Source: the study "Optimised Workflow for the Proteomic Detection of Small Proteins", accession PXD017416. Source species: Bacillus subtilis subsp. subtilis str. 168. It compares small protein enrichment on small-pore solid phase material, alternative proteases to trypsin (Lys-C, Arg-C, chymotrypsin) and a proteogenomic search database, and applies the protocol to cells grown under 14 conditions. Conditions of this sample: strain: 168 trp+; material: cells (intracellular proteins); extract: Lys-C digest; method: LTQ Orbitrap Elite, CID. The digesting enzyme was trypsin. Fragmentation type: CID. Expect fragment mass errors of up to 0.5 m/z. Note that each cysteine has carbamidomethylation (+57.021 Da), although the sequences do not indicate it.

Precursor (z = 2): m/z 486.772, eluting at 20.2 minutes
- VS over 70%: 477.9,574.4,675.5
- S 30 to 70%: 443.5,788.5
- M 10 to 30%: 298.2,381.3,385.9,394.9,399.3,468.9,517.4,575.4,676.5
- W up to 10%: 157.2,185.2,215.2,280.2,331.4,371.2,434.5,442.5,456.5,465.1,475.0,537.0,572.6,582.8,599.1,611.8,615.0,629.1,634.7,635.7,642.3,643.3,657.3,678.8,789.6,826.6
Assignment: SPLTGGELAK (99%)
Modified residues: none
Formula: C42H73N11O15
Calculated mass: 971.5288 Da
Residues the ladder does not order: G6-E7, L8-A9
Fragment matches:
ion	m/z
y7	675.5
prec-H2O²⁺	477.9
y6	574.4
y9²⁺	443.5
y8	788.5
b4	399.3
b3	298.2
y8-H2O²⁺	385.9
y7+i	676.5
y8²⁺	394.9
y6+i	575.4
y5	517.4
b4-H2O	381.3
b2	185.2
y9-H2O²⁺	434.5
y8+i	789.6
b5	456.5
b9	826.6
b3-H2O	280.2
b7	642.3
a2	157.2
y3	331.4